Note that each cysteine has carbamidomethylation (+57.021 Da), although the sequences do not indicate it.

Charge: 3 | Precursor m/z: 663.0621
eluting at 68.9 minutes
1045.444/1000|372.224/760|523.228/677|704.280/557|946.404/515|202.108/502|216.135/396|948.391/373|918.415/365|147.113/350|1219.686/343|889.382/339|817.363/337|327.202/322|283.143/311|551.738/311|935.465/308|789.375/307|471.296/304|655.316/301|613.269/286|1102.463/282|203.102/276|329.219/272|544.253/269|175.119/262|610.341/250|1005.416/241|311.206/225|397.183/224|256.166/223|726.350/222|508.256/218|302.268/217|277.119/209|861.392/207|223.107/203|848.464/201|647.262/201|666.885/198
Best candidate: SKLAAAILGGVDGIHIVPGAK
Assignment confidence: fairly confident
Modified residues: none
Formula: C90H155N25O25
Bonds covered: 7 of 20
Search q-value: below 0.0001
From protein: rRNA 2'-O-methyltransferase fibrillarin (Esi_0055_0035, D7G473)
Protein positions: 69-89
Peak annotations:
ion	m/z
y1	147.113
b2	216.135
int. LAA	256.166
b3-H2O	311.206
int. LAAA	327.202
b3	329.219
y4	372.224
b5	471.296
y13 2+	610.341
y14 2+	666.885
y13	1219.686

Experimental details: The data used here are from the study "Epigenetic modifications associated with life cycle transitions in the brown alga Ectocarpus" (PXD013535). Source organism: Ectocarpus siliculosus. The sample: strain: Ec32; material: histones from isolated nuclei; extract: acid-extracted histones, SDS-PAGE gel band, protease digest. The protein sample was treated with trypsin for digestion. Fragment spectra were generated by HCD and measured on Q Exactive HF-X.